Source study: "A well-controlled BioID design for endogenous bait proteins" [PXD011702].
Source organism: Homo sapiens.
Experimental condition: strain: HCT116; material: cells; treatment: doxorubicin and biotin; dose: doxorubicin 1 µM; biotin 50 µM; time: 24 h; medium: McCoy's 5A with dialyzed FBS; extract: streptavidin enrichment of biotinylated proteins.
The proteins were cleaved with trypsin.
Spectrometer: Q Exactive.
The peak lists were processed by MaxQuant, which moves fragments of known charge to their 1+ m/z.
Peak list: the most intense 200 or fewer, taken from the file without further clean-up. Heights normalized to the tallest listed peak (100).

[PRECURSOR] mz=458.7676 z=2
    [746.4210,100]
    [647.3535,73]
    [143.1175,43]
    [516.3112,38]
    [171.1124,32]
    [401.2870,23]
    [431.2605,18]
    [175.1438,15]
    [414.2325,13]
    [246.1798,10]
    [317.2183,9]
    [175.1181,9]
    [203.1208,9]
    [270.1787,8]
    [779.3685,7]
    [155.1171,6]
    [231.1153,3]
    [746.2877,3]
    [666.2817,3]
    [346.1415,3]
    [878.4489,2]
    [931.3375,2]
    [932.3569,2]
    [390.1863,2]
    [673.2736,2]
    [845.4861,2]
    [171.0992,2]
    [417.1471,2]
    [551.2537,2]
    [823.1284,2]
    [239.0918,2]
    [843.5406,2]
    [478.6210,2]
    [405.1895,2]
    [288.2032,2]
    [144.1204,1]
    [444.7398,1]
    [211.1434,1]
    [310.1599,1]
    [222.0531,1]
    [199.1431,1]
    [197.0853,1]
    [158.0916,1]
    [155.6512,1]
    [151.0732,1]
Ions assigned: 143.1175 = a2; 144.1204 = a2 13C; 158.0916 = y1-NH3; 171.1124 = b2; 175.1181 = y1; 199.1431 = int. VV; 203.1208 = int. VM-CO; 231.1153 = int. VM; 270.1787 = b3; 288.2032 = y2; 346.1415 = int. VMD; 401.2870 = y3; 516.3112 = y4; 647.3535 = y5; 746.4210 = y6; 845.4861 = y7
Ranking: {"AVVMDLLR": "99%"}
Monoisotopic mass: 915.5212 Da | Precursor mass error: -0.6 ppm | Intensity explained: 75% | Backbone bonds with an ion: 7 of 7 | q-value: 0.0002 | Protein match: Acetyl-CoA carboxylase 1 (ACACA, Q13085) | Location: 985-992 | Precursor neutral mass: 915.521 Da | Stretches of unproven order: none